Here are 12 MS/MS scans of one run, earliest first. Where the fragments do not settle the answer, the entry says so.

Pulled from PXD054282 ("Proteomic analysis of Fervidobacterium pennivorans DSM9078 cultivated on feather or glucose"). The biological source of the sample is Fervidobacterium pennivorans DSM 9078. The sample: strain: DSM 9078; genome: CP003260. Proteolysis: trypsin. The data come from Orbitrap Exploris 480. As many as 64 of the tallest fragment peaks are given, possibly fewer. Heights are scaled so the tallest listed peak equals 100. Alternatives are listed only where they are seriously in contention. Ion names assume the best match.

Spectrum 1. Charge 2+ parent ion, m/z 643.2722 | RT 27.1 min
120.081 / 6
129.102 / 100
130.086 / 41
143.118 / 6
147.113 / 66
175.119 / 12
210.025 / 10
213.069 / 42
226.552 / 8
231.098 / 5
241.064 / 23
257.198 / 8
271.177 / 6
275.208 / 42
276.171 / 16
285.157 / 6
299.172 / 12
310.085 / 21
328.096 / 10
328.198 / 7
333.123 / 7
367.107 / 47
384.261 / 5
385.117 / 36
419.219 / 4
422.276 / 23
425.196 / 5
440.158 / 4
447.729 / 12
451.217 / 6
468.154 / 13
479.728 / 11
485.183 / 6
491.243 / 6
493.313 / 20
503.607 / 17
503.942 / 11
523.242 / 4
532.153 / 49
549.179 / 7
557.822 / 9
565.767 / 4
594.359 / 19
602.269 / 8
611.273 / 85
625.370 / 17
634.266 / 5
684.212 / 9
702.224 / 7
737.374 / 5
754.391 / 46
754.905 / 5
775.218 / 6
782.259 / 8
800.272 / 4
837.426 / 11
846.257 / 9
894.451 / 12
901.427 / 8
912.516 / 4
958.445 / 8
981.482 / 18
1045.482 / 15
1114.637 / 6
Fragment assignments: Imm-F 120.08, y1-H2O 129.10, y1-NH3 130.09, y1 147.11, a2 213.07, b2 241.06, y2-H2O 257.20, y2 275.21, internal FK 276.17, b3-H2O 310.09, b3 328.10, internal C(cam)TA 333.12, b4-H2O 367.11, b4 385.12, y7-CH4SO²⁺ 419.22, y3 422.28, y8-CH4SO²⁺ 447.73, y7²⁺ 451.22, b5-CH4SO 468.15, y8²⁺ 479.73, y9-CH4SO²⁺ 491.24, y4 493.31, y9²⁺ 523.24, b5 532.15, internal PSGM(ox)C(cam) 549.18, y5 594.36, precursor-CH4SO²⁺ 611.27, precursor-H2O²⁺ 634.27, y6 754.39, b7-H2O 775.22, b8-CH4SO 800.27, y7-CH4SO 837.43, b8-H2O 846.26, y8-CH4SO 894.45, y7 901.43, y8 958.45, y9-CH4SO 981.48, y9 1045.48
Ranked matches:
  C(pyrocam)PSGM(ox)C(cam)TAFKK | more likely than not

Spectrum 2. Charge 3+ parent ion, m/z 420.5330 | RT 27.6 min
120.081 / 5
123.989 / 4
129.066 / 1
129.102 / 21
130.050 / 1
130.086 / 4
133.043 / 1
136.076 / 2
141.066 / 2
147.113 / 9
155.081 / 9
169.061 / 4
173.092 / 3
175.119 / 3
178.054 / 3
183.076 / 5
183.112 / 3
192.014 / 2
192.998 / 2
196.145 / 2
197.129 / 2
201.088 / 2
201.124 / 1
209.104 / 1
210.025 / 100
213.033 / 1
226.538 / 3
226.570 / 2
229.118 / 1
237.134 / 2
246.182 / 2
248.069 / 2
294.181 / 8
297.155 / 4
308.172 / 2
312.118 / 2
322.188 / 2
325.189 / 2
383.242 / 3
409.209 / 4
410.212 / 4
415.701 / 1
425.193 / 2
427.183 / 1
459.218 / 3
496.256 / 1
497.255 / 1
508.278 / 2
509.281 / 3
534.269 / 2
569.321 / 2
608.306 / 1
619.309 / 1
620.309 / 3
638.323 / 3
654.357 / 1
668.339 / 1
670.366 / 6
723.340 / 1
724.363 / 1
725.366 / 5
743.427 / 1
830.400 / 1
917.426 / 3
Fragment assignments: y1-H2O 129.10, y1-NH3 130.09, Imm-C(cam) 133.04, y1 147.11, b2-H2O 169.06, y2 246.18, y3 383.24, y6²⁺ 415.70, y7²⁺ 459.22, y4 569.32, y5 670.37, y6 830.40, y7 917.43
Ranked matches:
  EGGVSC(cam)TWHVK | highly likely
Molecular formula: C54H82N16O17S
Explained intensity: 21%
Bond coverage: 7 of 10
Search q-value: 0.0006
From protein: Enzyme of the cupin superfamily (Ferpe_1123, H9UCI1)
Protein's organism: Fervidobacterium pennivorans

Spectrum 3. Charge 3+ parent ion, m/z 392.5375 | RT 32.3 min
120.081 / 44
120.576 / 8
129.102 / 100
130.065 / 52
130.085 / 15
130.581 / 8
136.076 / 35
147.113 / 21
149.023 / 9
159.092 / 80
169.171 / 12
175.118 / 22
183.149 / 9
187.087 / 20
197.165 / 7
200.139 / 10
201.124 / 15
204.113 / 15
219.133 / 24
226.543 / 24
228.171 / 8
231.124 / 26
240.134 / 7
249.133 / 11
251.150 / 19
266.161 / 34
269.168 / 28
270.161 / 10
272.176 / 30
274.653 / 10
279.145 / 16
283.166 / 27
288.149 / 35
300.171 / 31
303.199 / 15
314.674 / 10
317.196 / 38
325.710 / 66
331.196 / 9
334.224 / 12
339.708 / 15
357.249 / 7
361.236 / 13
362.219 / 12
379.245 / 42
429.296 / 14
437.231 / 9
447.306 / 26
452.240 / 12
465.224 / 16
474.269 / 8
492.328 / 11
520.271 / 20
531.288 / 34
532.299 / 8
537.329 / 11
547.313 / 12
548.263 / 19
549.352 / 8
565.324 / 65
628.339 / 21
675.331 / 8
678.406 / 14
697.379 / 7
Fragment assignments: Imm-Y 136.08, y1 175.12, b2 288.15, y6²⁺ 314.67, y4 474.27, a4 520.27, y5 531.29, b4 548.26, y6 628.34
Ranked matches:
  RMPYPGGLER | more likely than not

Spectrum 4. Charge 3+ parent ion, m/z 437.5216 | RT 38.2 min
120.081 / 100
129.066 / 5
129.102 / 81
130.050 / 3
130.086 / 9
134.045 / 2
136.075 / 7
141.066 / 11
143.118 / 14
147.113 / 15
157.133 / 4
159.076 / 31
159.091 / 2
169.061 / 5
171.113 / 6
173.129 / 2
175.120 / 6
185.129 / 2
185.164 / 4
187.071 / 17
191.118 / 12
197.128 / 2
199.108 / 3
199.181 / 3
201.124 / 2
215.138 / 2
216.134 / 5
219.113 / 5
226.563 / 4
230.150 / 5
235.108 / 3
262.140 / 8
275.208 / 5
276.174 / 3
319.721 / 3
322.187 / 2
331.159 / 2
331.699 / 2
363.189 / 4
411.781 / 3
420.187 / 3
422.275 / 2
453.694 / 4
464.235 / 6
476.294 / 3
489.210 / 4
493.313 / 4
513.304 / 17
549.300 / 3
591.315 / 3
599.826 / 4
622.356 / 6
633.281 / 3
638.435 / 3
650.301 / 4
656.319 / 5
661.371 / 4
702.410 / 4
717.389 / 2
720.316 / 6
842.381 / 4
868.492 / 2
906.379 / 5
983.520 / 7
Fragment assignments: Imm-F 120.08, y1-H2O 129.10, y1-NH3 130.09, y1 147.11, a2 159.08, b2-H2O 169.06, b2 187.07, y8²⁺ 453.69, y9²⁺ 489.21, y5 633.28, y6-CH4SO 656.32, y6 720.32, y8-CH4SO 842.38, y8 906.38
Ranked matches:
  DAFAGESM(ox)AHMK | more likely than not
  DAFAGESMAHM(ox)K | less likely
From protein: Rubrerythrin (Ferpe_0520, H9UAW5)
Protein's organism: Fervidobacterium pennivorans

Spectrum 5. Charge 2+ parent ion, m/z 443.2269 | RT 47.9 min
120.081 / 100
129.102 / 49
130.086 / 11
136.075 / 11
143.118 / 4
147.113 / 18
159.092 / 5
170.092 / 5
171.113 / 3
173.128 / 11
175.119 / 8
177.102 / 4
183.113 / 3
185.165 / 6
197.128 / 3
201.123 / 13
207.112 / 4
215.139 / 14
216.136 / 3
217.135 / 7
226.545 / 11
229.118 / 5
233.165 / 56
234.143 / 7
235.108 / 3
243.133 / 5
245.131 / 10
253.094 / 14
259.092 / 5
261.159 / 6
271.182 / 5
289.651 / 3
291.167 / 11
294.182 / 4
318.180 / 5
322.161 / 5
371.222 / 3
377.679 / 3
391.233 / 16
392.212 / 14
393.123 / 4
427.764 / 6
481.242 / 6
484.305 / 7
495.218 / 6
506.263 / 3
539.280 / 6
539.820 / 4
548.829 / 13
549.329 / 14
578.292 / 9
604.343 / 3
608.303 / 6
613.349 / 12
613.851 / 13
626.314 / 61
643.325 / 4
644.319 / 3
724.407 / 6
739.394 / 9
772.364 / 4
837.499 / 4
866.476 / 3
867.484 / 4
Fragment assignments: Imm-F 120.08, y1-H2O 129.10, y1-NH3 130.09, y1 147.11, a2 215.14, b2 243.13, y2 294.18, y5²⁺ 322.16, y6-H2O²⁺ 377.68, y3 391.23, b4 495.22, y4 506.26, y5 643.33, y6 772.36
Ranked matches:
  LEHDPFK | highly likely
Molecular formula: C41H60N10O12
Explained intensity: 36%
Bond coverage: 6 of 6
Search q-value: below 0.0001
From protein: Pyruvate, phosphate dikinase (Ferpe_0884, H9UBV4)
Protein's organism: Fervidobacterium pennivorans

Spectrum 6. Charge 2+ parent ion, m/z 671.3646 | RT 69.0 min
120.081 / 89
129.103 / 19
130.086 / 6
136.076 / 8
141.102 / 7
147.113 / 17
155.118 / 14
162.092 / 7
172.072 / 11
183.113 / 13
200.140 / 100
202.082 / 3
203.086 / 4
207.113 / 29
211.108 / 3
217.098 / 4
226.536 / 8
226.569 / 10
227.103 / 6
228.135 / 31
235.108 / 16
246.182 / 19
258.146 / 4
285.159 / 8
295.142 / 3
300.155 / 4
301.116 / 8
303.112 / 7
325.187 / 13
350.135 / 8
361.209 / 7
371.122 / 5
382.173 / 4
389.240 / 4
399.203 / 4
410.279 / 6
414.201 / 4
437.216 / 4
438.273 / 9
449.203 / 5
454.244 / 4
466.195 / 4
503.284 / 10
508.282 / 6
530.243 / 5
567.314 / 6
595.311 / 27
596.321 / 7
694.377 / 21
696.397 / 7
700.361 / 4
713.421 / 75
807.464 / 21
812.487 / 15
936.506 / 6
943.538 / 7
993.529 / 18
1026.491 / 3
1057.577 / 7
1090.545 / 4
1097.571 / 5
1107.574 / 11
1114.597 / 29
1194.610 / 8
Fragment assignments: y1-H2O 129.10, y1-NH3 130.09, y1 147.11, internal GN 172.07, a2 200.14, b2-NH3 211.11, b2 228.14, y2-H2O 258.15, b3 285.16, internal GNM 303.11, internal PLN 325.19, b4-NH3 382.17, y3 389.24, b4 399.20, internal PLNI 438.27, y4 503.28, b5 530.24, internal PLNIE 567.31, y6-NH3 696.40, y6 713.42, y7 812.49, y8 943.54, y9 1057.58, y10-NH3 1097.57, y10 1114.60
Ranked matches:
  NIGNMVPLNIEK | almost certain
Molecular formula: C58H100N16O18S
Explained intensity: 48%
Bond coverage: 8 of 11
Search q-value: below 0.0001
From protein: ABC-type Fe3+-hydroxamate transport system, periplasmic component (Ferpe_0795, H9UBL8)
Protein's organism: Fervidobacterium pennivorans

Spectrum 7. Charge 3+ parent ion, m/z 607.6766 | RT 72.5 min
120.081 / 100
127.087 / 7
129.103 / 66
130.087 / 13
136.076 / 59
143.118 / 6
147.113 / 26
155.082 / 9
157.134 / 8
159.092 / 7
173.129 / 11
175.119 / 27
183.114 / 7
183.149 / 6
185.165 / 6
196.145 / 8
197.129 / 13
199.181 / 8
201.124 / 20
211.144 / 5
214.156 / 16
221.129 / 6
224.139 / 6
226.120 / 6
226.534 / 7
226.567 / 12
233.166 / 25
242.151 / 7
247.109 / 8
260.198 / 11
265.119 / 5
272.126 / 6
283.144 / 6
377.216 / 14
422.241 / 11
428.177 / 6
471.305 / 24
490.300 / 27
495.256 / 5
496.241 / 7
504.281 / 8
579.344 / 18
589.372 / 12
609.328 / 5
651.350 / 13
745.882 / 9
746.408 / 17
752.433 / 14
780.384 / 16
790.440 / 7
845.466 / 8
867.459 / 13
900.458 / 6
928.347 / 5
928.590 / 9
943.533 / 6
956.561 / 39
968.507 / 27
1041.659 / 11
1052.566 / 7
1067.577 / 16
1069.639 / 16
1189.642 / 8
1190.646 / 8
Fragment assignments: Imm-Y 136.08, y1 175.12, a2 214.16, b2-H2O 224.14, b2 242.15, internal VDG 272.13, y3 377.22, y4 490.30, b5-H2O 495.26, b5-NH3 496.24, y5 589.37, b6-NH3 609.33, y6 752.43, y14²⁺ 790.44, y7 867.46, y8 968.51, b10-NH3 1052.57, y9 1067.58
Ranked matches:
  QLVDGIKVTDYVITTR | almost certain
Molecular formula: C81H137N21O26
Explained intensity: 30%
Bond coverage: 9 of 15
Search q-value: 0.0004
From protein: Hydrogenase, Fe-only (Ferpe_0292, H9UA90)
Protein's organism: Fervidobacterium pennivorans

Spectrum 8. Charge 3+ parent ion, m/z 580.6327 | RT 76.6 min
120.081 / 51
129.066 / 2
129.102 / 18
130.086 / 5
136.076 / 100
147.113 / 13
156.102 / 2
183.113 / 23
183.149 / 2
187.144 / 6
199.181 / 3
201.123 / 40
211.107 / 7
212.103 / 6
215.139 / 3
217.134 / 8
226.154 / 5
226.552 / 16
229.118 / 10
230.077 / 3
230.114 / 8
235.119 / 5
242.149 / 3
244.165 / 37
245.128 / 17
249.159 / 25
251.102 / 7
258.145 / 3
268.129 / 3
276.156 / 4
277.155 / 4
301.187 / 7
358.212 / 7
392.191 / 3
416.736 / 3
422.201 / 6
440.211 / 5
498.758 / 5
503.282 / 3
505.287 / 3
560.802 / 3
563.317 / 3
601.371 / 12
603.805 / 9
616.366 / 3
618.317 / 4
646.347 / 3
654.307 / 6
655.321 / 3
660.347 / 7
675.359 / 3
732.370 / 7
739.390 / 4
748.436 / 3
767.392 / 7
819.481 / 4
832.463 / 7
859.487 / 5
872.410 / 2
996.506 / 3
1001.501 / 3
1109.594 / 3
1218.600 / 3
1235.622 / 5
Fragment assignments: Imm-F 120.08, y1-H2O 129.10, y1-NH3 130.09, Imm-Y 136.08, y1 147.11, internal LD-CO 201.12, internal LD 229.12, internal DN 230.08, a2 249.16, y2-H2O 258.15, y2 276.16, b2 277.16, y4 503.28, y9²⁺ 560.80, y5 616.37, y10²⁺ 618.32, y12²⁺ 732.37, y7 859.49, y10-NH3 1218.60, y10 1235.62
Ranked matches:
  YLDIDNFDKLNLEK | almost certain
Molecular formula: C79H122N18O26
Explained intensity: 52%
Bond coverage: 8 of 13
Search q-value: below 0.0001
From protein: Diguanylate cyclase (GGDEF) domain-containing protein (Ferpe_0472, H9UAR8)
Protein's organism: Fervidobacterium pennivorans

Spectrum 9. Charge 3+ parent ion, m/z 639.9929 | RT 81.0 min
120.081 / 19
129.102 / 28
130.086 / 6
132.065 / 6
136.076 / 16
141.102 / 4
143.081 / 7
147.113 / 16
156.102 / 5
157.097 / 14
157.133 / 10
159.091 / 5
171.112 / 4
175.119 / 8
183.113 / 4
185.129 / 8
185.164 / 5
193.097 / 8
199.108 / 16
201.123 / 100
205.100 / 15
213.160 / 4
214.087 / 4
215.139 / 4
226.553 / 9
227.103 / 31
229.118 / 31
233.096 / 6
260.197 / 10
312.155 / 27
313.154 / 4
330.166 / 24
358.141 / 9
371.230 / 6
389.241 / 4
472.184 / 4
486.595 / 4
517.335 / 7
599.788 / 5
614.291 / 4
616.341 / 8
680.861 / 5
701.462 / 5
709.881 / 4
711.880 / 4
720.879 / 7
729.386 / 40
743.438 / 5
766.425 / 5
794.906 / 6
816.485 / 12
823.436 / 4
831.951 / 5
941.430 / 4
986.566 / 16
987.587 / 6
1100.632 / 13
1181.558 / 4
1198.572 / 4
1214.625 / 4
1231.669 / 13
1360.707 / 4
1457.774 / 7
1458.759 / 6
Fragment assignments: y1-H2O 129.10, y1-NH3 130.09, y1 147.11, internal AI-CO 157.13, internal GI 171.11, internal AI 185.13, internal PE-CO 199.11, a2 201.12, internal TM-CO 205.10, internal IT 215.14, internal PE 227.10, b2 229.12, internal TM 233.10, y2 260.20, b3-H2O 312.16, b3 330.17, internal MPE 358.14, y3-H2O 371.23, y3 389.24, internal PEMN 472.18, y4 517.34, y11²⁺ 616.34, y12²⁺ 680.86, y6 701.46, y13-NH3²⁺ 720.88, y13²⁺ 729.39, y14²⁺ 794.91, y7 816.49, y10 1100.63, y11 1231.67, y12 1360.71, y13 1457.77
Ranked matches:
  DITMPEMNGIDAIKEIK | almost certain
Molecular formula: C82H140N20O28S2
Explained intensity: 70%
Bond coverage: 12 of 16
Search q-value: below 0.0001
From protein: Response regulator with CheY-like receiver, AAA-type ATPase, and DNA-binding domains (Ferpe_0479, H9UAS5)
Protein's organism: Fervidobacterium pennivorans

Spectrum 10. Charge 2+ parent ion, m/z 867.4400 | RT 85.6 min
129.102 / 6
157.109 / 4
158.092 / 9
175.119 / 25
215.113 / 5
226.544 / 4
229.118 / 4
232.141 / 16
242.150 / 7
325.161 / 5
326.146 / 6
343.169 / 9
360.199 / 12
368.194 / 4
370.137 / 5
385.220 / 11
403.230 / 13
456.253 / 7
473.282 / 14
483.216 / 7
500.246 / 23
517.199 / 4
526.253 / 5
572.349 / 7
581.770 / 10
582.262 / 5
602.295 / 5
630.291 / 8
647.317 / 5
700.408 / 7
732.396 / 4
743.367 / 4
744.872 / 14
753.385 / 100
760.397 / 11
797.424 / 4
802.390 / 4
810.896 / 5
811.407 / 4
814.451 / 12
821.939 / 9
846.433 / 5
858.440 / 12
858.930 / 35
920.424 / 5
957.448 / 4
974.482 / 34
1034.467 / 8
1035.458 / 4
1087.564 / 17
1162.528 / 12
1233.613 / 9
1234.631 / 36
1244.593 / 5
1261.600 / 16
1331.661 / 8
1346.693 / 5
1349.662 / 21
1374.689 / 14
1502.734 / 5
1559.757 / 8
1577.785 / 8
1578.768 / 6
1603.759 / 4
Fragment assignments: y1-H2O 157.11, y1-NH3 158.09, y1 175.12, y2-NH3 215.11, b2 229.12, y2 232.14, internal LQ 242.15, y3-NH3 343.17, y3 360.20, b3-NH3 368.19, b3 385.22, y4-NH3 456.25, y4 473.28, b4-NH3 483.22, b4 500.25, y5 572.35, b9²⁺ 581.77, b5-NH3 630.29, b5 647.32, y6 700.41, b6-NH3 743.37, y12-NH3²⁺ 744.87, y12²⁺ 753.39, b6 760.40, y7-NH3 797.42, y13-NH3²⁺ 802.39, y13²⁺ 810.90, y7 814.45, precursor-H2O²⁺ 858.44, precursor-NH3²⁺ 858.93, b7 920.42, y8-NH3 957.45, y8 974.48, b8 1034.47, y9 1087.56, b9 1162.53, y10 1234.63, b10 1261.60, y11-H2O 1331.66, a11 1346.69, y11 1349.66, b11 1374.69, b12 1502.73, b13 1559.76, y13-NH3 1603.76
Ranked matches:
  IDRDFIC(cam)NQVLQGR | almost certain
Molecular formula: C73H120N24O23S
Explained intensity: 84%
Bond coverage: 13 of 13
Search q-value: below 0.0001
From protein: ABC-type dipeptide transport system, periplasmic component (Ferpe_1462, H9UDD8)
Protein's organism: Fervidobacterium pennivorans

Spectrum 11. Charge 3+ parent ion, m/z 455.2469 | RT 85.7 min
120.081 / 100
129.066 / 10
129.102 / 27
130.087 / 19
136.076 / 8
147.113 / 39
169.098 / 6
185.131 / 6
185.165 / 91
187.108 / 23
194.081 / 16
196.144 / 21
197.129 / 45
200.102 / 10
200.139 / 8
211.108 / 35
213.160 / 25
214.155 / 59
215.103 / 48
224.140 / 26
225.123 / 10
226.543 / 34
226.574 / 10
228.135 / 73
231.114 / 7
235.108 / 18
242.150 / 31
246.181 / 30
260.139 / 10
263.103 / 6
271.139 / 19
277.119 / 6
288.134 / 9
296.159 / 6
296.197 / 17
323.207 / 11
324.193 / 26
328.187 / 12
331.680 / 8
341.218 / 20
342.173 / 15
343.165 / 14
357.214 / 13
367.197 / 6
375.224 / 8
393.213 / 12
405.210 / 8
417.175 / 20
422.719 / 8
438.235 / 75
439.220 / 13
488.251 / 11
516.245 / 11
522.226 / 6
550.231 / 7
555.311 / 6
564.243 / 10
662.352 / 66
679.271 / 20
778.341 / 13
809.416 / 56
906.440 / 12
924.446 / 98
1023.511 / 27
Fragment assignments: Imm-F 120.08, y1-H2O 129.10, y1-NH3 130.09, y1 147.11, internal LV-CO 185.17, internal VD-CO 187.11, a2 200.14, b2-NH3 211.11, internal LV 213.16, internal QL-CO 214.16, internal VD 215.10, b2 228.14, internal T(-h2o)F 231.11, internal DF-CO 235.11, internal QL 242.15, y2 246.18, internal DF 263.10, internal FE 277.12, internal FGT(-h2o) 288.13, b3-H2O 323.21, b3-NH3 324.19, internal LVD 328.19, y6²⁺ 331.68, b3 341.22, y3-H2O 357.21, y3 375.22, y7²⁺ 405.21, internal GT(-h2o)FE 417.18, b5 555.31, y6 662.35, y7 809.42, y8-H2O 906.44, y8 924.45, y9 1023.51
Ranked matches:
  VQLVDFGT(-h2o)FEVK | more likely than not
  VQLVDFGTFE(-h2o)VK | less likely
From protein: Bacterial nucleoid DNA-binding protein (Ferpe_0009, H9U9H9)
Protein's organism: Fervidobacterium pennivorans

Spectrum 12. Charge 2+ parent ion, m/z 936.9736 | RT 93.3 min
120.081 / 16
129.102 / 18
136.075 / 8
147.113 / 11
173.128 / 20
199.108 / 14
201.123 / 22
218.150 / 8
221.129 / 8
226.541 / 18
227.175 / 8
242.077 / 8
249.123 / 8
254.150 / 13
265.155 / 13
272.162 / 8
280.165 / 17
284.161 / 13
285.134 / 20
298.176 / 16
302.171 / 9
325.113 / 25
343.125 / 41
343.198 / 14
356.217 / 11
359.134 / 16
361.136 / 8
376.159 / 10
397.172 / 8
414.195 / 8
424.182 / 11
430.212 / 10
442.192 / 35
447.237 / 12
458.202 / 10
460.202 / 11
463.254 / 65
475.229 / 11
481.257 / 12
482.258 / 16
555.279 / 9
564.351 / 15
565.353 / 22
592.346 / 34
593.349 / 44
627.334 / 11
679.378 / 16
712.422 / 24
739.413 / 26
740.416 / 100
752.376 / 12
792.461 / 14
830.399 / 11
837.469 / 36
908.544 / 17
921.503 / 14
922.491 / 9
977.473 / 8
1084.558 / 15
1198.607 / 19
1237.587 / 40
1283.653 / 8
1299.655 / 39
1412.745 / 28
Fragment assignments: Imm-F 120.08, y1-H2O 129.10, Imm-Y 136.08, y1 147.11, y2-NH3 201.12, y2 218.15, b3-H2O 242.08, b4-H2O 343.13, b4 361.14, b5-H2O 442.19, b5 460.20, b6-H2O 555.28, y5 592.35, y5 M+1 593.35, y6 679.38, y7 792.46, y8 921.50, y9 1084.56, y10 1198.61, y11 1299.66, y12 1412.75
Ranked matches:
  DGSTVITNYELSNFLAK as its M+1 isotope | almost certain
Molecular formula: C83H130N20O29
Explained intensity: 35%
Bond coverage: 11 of 16
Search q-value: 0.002
From protein: UPF0173 metal-dependent hydrolase Ferpe_0719 (Ferpe_0719, H9UBE8)
Protein's organism: Fervidobacterium pennivorans